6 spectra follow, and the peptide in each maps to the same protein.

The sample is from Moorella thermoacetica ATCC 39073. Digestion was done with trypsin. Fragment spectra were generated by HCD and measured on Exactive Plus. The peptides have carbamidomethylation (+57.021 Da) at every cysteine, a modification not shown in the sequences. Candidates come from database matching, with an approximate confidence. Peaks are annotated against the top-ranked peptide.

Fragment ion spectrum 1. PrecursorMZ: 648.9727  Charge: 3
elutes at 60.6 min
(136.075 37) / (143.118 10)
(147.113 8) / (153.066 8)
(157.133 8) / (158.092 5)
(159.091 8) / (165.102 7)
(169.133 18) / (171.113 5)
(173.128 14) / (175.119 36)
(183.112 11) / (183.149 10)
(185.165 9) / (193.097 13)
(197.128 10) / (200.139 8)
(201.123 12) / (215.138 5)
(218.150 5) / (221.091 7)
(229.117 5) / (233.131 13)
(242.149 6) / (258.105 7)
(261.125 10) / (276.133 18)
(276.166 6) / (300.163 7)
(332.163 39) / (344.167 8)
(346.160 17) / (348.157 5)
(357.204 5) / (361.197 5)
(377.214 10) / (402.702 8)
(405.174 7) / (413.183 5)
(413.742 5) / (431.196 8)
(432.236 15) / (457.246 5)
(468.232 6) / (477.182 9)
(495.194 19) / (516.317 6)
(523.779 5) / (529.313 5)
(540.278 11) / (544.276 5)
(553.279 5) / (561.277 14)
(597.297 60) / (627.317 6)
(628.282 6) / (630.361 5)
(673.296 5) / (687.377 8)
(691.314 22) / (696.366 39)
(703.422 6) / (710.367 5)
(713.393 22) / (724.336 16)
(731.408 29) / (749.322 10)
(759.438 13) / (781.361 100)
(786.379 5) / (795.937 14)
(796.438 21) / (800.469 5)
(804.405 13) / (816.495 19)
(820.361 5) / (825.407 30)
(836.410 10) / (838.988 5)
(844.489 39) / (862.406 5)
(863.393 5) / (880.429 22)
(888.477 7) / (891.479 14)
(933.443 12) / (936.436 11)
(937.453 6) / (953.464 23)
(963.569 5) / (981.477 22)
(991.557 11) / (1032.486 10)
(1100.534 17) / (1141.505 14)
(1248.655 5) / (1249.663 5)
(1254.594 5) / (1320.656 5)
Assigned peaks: 136.075 [Imm-Y], 158.092 [y1-NH3], 159.091 [Imm-W], 175.119 [y1], 197.128 [b2-CH4SO], 233.131 [a2], 261.125 [b2], 344.167 [y2-NH3], 348.157 [b3], 361.197 [y2], 431.196 [b4-CH4SO], 432.236 [y3], 457.246 [internal-M[+15.9949]PVI], 477.182 [b4-H2O], 495.194 [b4], 561.277 [y4], 627.317 [b6-CH4SO], 673.296 [b6-H2O], 691.314 [b6], 724.336 [y5], 781.361 [y6], 786.379 [b7-H2O], 804.405 [b7], 863.393 [y7-NH3], 880.429 [y7], 981.477 [y8], 1141.505 [y9], 1254.594 [y10]
Interpretation: M[+15.9949]LSM[+15.9949]PVICTVGYEAWR - near certain
Probable second peptide in the scan: TRGTITTIFQEVGYTTR [z=3] - 276.166 [y2], 377.214 [y3], 540.278 [y4], 597.297 [y5], 696.366 [y6], 731.408 [b7], 825.407 [y7], 844.489 [b8], 953.464 [y8], 991.557 [b9], 1100.534 [y9], 1248.655 [b11]

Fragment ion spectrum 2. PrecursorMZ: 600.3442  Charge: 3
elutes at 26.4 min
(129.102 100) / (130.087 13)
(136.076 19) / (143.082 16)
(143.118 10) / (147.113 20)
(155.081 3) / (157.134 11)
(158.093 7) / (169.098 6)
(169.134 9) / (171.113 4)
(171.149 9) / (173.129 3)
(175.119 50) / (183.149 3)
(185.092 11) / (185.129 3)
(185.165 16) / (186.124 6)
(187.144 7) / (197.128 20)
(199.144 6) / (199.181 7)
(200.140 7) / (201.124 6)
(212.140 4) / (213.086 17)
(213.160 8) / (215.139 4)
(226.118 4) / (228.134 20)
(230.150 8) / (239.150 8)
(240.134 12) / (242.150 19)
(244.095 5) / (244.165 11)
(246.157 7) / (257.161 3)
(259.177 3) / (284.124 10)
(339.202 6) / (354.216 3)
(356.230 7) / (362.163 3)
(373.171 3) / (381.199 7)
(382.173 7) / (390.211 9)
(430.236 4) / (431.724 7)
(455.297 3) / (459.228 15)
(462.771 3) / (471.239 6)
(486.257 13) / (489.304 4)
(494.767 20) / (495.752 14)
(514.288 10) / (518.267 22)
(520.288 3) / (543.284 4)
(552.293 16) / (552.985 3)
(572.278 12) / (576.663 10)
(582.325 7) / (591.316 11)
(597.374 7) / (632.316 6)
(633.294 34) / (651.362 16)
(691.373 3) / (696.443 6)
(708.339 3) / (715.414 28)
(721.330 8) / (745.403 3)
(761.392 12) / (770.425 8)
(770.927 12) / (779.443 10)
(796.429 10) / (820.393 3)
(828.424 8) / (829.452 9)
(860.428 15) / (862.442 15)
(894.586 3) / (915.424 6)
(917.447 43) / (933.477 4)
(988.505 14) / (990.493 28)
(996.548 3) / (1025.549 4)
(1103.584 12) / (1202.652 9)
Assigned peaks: 143.082 [b2], 158.093 [y1-NH3], 175.119 [y1], 242.150 [b3], 356.230 [internal-VQK], 381.199 [y7++], 390.211 [y4], 431.724 [y8++], 455.297 [internal-VQKV], 495.752 [y10++], 518.267 [y5], 543.284 [y11-H2O++], 552.293 [y11++], 552.985 [y16+++], 576.663 [y17+++], 597.374 [b6], 633.294 [y6], 651.362 [y13++], 696.443 [b7], 715.414 [y14++], 761.392 [y7], 770.927 [y15-NH3++], 779.443 [y15++], 862.442 [y8], 933.477 [y9], 990.493 [y10], 1103.584 [y11], 1202.652 [y12]
Interpretation: AAVQKVVLGATKDQGGTR - near certain

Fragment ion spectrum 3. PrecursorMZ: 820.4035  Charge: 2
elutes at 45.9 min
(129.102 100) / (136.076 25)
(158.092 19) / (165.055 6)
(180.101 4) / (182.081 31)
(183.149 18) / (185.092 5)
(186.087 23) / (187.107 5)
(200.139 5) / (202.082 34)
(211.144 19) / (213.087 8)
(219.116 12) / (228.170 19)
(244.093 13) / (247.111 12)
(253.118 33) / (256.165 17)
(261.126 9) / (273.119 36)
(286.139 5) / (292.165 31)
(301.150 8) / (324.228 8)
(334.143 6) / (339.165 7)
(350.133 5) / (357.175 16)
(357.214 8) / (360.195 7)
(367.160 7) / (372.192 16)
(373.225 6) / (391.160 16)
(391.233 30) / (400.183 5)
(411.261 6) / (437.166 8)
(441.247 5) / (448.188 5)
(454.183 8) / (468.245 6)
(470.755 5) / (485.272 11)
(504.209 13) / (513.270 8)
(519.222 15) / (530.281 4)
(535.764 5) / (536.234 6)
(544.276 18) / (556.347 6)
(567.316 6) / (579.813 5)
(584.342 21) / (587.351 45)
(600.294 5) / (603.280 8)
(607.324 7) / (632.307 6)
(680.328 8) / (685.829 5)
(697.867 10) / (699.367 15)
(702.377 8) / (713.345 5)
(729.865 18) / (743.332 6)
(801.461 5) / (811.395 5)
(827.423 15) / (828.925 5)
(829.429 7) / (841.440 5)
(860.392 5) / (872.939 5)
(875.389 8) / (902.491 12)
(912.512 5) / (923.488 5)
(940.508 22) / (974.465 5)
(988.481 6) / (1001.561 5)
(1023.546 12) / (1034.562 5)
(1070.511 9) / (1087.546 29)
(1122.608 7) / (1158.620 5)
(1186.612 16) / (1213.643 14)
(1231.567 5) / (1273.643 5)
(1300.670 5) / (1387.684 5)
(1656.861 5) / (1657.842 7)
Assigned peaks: 136.076 [Imm-Y], 182.081 [y1], 211.144 [b2-NH3], 228.170 [b2], 253.118 [y2], 273.119 [internal-SNA], 301.150 [internal-VSN], 334.143 [internal-M[+15.9949]VS], 339.165 [internal-ENI-H2O], 350.133 [y3-NH3], 357.175 [internal-ENI], 357.214 [b3], 360.195 [internal-LM[+15.9949]V], 367.160 [y3], 437.166 [y4-NH3], 448.188 [internal-M[+15.9949]VSN], 470.755 [b8++], 485.272 [internal-KENI], 504.209 [internal-DQLM[+15.9949]], 535.764 [b9-NH3++], 536.234 [y5-NH3], 544.276 [b9++], 556.347 [a5], 567.316 [b5-NH3], 584.342 [b5], 685.829 [b12-NH3++], 699.367 [b6], 729.865 [b13++], 811.395 [p-H2O++], 827.423 [b7], 912.512 [a8], 923.488 [b8-NH3], 940.508 [b8], 1023.546 [b9-CH4SO], 1070.511 [b9-NH3], 1087.546 [b9], 1122.608 [b10-CH4SO], 1158.620 [a10], 1186.612 [b10], 1273.643 [b11], 1387.684 [b12]
Interpretation: VKENIDQLM[+15.9949]VSNAY - near certain

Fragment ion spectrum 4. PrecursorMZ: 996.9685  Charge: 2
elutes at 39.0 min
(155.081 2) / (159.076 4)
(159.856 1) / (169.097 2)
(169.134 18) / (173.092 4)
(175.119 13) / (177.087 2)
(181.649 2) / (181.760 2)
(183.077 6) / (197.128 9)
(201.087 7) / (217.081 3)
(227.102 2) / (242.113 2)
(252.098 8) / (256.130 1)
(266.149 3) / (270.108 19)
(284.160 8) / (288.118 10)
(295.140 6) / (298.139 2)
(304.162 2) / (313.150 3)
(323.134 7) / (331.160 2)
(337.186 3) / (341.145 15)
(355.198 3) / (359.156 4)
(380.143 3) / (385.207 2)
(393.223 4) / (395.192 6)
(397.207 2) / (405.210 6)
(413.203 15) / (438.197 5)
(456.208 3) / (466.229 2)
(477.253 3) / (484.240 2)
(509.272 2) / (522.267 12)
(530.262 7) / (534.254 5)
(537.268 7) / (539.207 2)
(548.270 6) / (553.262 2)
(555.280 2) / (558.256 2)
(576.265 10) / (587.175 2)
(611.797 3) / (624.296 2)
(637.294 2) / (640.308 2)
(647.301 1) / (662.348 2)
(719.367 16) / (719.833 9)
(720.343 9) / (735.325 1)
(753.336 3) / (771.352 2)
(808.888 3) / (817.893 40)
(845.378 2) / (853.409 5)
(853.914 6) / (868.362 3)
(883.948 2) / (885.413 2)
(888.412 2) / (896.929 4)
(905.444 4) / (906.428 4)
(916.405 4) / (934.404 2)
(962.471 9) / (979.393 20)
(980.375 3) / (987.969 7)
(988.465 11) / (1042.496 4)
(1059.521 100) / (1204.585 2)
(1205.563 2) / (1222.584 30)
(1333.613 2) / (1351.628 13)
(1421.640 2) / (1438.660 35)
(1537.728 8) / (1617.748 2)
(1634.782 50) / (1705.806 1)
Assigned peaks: 155.081 [internal-PG], 159.076 [internal-AS], 169.097 [internal-AP], 169.134 [internal-PV-CO], 173.092 [a2], 175.119 [y1], 183.077 [b2-H2O], 197.128 [internal-PV], 201.087 [b2], 217.081 [internal-SE], 256.130 [internal-SAP], 266.149 [internal-PVS-H2O], 270.108 [b3-H2O], 284.160 [internal-PVS], 288.118 [b3], 304.162 [y2], 331.160 [a4], 341.145 [b4-H2O], 355.198 [internal-SAPV], 359.156 [b4], 380.143 [internal-SEY], 405.210 [y3], 413.203 [internal-PVSE], 438.197 [b5-H2O], 456.208 [b5], 530.262 [y9++], 534.254 [y4], 537.268 [b6-H2O], 555.280 [b6], 576.265 [internal-PVSEY], 611.797 [y10++], 624.296 [b7-H2O], 662.348 [y5], 719.367 [y6], 719.833 [y12++], 753.336 [b8-H2O], 771.352 [b8], 808.888 [y14-H2O++], 817.893 [y14++], 853.409 [y15++], 853.914 [y15++ iso1], 896.929 [y16++], 905.444 [y7], 916.405 [b9-H2O], 962.471 [y8], 987.969 [p-H2O++], 988.465 [p-NH3++], 1042.496 [y9-NH3], 1059.521 [y9], 1204.585 [y10-H2O], 1205.563 [y10-NH3], 1222.584 [y10], 1333.613 [y11-H2O], 1351.628 [y11], 1421.640 [y12-NH3], 1438.660 [y12], 1537.728 [y13], 1617.748 [y14-NH3], 1634.782 [y14], 1705.806 [y15]
Interpretation: EASAPVSEYPGWGKETER - near certain

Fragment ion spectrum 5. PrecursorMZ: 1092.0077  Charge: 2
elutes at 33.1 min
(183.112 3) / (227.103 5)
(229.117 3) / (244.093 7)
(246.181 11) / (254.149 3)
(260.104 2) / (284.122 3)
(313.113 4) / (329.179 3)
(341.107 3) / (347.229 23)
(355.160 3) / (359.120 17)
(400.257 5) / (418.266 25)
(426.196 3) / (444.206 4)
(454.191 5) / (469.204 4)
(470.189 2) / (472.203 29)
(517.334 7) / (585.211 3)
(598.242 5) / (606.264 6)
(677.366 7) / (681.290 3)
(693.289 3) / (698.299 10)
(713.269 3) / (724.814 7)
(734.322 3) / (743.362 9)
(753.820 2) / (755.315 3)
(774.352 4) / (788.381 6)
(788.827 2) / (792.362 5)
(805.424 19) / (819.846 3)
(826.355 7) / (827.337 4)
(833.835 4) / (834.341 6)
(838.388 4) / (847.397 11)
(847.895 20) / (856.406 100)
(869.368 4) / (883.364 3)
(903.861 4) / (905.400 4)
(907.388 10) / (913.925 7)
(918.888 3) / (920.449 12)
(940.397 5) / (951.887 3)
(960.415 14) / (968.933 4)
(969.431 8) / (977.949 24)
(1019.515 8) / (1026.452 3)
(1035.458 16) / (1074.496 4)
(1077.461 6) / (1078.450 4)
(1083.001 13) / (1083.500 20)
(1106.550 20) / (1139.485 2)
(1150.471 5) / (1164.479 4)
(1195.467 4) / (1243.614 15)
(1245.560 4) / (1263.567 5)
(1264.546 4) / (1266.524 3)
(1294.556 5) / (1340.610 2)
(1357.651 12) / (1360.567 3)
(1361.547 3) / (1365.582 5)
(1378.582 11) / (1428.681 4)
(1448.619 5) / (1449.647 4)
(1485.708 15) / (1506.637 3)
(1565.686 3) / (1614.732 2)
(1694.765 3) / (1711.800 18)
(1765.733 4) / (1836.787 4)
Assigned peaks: 227.103 [internal-PE], 229.117 [b2], 244.093 [internal-DQ], 246.181 [y2], 260.104 [internal-CV], 284.122 [internal-ADP], 347.229 [y3], 355.160 [internal-PEGA], 359.120 [internal-DGAD], 400.257 [y4-H2O], 418.266 [y4], 444.206 [a5], 454.191 [b5-H2O], 469.204 [internal-PEGAN], 472.203 [b5], 517.334 [y5], 606.264 [internal-PEGANH], 677.366 [y6], 681.290 [b14-NH3++], 698.299 [b7], 743.362 [y14++], 753.820 [b15++], 755.315 [b8], 805.424 [y7], 826.355 [b9], 833.835 [b16++], 834.341 [b16++ iso1], 847.397 [y16-H2O++], 847.895 [y16-NH3++], 856.406 [y16++], 883.364 [b17++], 905.400 [y17-NH3++], 913.925 [y17++], 918.888 [b18++], 920.449 [y8], 940.397 [b10], 960.415 [b19-H2O++], 968.933 [y19-H2O++], 969.431 [b19++], 977.949 [y19++], 1019.515 [y9], 1026.452 [y20-H2O++], 1035.458 [y20++], 1077.461 [b11], 1083.001 [p-H2O++], 1083.500 [p-NH3++], 1106.550 [y10], 1164.479 [b12], 1243.614 [y11], 1245.560 [b13-H2O], 1263.567 [b13], 1340.610 [y12-NH3], 1357.651 [y12], 1360.567 [b14-H2O], 1361.547 [b14-NH3], 1378.582 [b14], 1428.681 [y13], 1485.708 [y14], 1506.637 [b15], 1614.732 [y15], 1694.765 [y16-NH3], 1711.800 [y16], 1765.733 [b17], 1836.787 [b18]
Interpretation: LDGADPEGANHSVDQCVATVK - near certain

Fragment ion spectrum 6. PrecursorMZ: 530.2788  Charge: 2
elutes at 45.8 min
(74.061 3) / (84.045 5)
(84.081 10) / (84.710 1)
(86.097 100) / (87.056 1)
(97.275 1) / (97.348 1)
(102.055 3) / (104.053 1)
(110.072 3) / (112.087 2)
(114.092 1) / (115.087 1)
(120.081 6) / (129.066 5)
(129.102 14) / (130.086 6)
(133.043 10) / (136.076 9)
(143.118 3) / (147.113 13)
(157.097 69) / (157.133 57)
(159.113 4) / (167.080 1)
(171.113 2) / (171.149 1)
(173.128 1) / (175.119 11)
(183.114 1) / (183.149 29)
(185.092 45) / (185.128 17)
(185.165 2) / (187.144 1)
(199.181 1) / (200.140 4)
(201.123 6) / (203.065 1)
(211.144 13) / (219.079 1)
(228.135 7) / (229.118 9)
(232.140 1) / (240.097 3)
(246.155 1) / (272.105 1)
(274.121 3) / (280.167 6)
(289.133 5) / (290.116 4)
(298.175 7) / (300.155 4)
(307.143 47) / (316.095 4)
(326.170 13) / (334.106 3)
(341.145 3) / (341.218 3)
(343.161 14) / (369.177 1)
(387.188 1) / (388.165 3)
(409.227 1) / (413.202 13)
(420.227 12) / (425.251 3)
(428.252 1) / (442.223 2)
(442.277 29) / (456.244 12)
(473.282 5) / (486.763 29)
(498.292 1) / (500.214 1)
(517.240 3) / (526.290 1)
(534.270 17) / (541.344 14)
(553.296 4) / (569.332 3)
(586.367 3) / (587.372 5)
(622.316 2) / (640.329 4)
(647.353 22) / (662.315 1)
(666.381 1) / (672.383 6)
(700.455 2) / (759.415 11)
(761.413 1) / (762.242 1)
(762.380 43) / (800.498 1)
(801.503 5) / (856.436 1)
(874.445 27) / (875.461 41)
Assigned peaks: 84.081 [Imm-K-NH3], 86.097 [Imm-L/I], 87.056 [Imm-N], 129.102 [y1-H2O], 130.086 [y1-NH3], 133.043 [Imm-C(cam)], 147.113 [y1], 157.097 [a2], 167.080 [b2-H2O], 183.149 [internal-PL-CO], 185.092 [b2], 200.140 [internal-IN-CO], 201.123 [internal-LD-CO], 211.144 [internal-PL], 228.135 [internal-IN], 229.118 [internal-LD], 274.121 [internal-IC], 280.167 [b3-H2O], 289.133 [y2-H2O], 290.116 [y2-NH3], 298.175 [b3], 307.143 [y2], 326.170 [internal-PLD], 341.218 [internal-INI], 343.161 [internal-DIN], 388.165 [internal-NIC], 413.202 [b4], 420.227 [y3], 456.244 [internal-LDIN], 486.763 [y8++], 498.292 [a5], 517.240 [y4-NH3], 526.290 [b5], 534.270 [y4], 553.296 [internal-PLDIN], 622.316 [b6-H2O], 640.329 [b6], 647.353 [y5], 666.381 [internal-PLDINI], 762.380 [y6], 875.461 [y7]
Interpretation: SPLDINICK - near certain

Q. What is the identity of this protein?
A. Corrinoid/iron-sulfur protein small subunit (acsD, Q07341).

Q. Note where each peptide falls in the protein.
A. AAVQKVVLGATKDQGGTR (12-29), LDGADPEGANHSVDQCVATVK (102-122), SPLDINICK (187-195), MLSMPVICTVGYEAWR (244-259), EASAPVSEYPGWGKETER (262-279), VKENIDQLMVSNAY (310-323).

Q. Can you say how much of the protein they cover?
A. Sequence coverage: 96/323 residues, 30%.